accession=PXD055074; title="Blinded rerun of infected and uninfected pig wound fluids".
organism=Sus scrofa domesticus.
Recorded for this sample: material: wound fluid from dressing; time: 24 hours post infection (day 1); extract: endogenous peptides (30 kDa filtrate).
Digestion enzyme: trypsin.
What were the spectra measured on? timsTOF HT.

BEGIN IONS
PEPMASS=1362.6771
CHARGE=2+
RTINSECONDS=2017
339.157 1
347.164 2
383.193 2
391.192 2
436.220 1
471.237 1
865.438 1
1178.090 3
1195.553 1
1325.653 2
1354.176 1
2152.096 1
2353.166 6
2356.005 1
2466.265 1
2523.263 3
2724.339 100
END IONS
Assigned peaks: 2353.166 y22; 2466.265 y23; 865.438 b8; 1195.553 b11; 1354.176 precursor-NH3++; 2724.339 precursor
Possible identities:
#1 EEIPPADLSDQVPDTESETKILLQG | 60%